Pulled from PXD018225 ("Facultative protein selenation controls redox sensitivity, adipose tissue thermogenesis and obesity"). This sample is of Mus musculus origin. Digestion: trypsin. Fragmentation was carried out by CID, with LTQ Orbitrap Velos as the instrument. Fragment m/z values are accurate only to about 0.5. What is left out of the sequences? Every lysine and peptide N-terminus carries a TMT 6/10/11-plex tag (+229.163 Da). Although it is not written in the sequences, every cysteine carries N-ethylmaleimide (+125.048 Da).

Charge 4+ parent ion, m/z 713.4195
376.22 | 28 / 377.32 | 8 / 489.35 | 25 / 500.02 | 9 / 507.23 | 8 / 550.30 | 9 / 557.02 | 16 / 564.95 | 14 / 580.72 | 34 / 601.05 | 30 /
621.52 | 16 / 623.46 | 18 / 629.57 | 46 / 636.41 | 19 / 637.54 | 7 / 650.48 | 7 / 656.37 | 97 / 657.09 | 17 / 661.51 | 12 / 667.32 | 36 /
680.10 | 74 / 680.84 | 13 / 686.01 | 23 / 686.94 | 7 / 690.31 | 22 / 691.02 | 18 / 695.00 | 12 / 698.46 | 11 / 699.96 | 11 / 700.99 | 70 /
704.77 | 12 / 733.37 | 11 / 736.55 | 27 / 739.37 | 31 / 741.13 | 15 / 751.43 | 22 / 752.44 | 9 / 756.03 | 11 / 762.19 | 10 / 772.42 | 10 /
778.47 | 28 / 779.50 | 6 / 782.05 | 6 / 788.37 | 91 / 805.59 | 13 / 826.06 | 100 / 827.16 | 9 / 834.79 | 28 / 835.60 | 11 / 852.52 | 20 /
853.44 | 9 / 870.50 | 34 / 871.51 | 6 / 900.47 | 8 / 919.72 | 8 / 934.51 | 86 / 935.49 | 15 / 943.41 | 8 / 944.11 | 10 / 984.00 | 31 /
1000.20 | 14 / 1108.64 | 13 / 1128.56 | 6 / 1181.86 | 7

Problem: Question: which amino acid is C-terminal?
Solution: It is lysine (K).

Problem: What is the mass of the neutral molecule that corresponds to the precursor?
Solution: The value is 2849.649 Da, the product of (m/z − 1.00728) and 4.

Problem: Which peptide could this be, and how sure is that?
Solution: VNDTIQIDLETGKITDFIK
ID confidence: secure

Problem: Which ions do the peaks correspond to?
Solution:
376.22  y1
377.32  y1 isotope
489.35  y2
621.52  b9^2
636.41  y3
637.54  y3 isotope
686.01  b10^2
736.55  b11^2
741.13  y9^2
751.43  y4
752.44  y4 isotope
756.03  b12-18^2
772.42  b5
805.59  y10^2
852.52  y5
853.44  y5 isotope
900.47  b6
919.72  y12^2
934.51  b13-18^2
1000.20  b14^2
1128.56  b8
1181.86  b17^2

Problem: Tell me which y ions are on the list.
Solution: y1, y2, y3, y4, y5, y9, y10 and y12.

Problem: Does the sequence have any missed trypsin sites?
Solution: 1 (after K13).

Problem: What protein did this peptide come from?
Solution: Small ribosomal subunit protein eS4 (Rps4x, P62702), residues 156 to 174.

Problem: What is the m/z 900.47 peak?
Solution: The peak at m/z 900.47 is the ion b6, which here means the first 6 residues (VNDTIQ), charge 1+.